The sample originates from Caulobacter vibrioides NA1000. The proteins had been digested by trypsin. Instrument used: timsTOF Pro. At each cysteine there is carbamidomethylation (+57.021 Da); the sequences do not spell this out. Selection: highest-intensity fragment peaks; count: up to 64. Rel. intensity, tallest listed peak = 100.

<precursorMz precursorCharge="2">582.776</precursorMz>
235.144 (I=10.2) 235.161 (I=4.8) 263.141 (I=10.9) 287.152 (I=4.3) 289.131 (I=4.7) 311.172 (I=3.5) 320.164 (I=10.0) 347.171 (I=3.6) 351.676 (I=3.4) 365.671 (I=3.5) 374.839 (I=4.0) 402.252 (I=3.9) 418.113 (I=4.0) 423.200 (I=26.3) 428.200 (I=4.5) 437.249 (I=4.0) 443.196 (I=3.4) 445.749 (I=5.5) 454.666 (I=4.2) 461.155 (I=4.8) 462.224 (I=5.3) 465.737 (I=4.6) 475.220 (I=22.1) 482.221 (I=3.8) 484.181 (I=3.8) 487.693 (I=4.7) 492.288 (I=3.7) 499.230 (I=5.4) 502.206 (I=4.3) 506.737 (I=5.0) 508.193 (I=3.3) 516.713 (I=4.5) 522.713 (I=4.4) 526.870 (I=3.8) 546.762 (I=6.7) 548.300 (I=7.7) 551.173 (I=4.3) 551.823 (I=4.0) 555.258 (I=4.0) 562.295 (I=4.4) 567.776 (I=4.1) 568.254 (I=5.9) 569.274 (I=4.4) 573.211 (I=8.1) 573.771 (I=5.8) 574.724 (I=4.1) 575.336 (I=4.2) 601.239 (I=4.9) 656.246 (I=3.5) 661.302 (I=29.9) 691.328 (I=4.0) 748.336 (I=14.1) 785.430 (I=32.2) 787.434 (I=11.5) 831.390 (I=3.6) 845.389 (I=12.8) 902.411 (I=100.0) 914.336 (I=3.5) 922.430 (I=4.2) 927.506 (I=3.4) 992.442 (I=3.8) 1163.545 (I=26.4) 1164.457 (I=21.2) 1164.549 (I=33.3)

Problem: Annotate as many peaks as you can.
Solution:
* 475.220 = y4
* 661.302 = y5 +W
* 748.336 = y6 +S
* 845.389 = y7 +P
* 423.200 = y7++
* 902.411 = y8 +G
* 263.141 = b2 +YV
* 320.164 = b3 +G
* 365.671 = y6-H2O++
* 443.196 = y8-NH3++
* 235.144 = a2
* 573.771 = prec-H2O++
* 1164.549 = prec

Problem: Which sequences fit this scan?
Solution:
1. YVGPSWADNR - 0.99

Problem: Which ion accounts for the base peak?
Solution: The signal at m/z 902.411 corresponds to y8, namely the last 8 residues (GPSWADNR), charge 1+.

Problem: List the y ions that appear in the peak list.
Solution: y4, y5, y6, y7 and y8.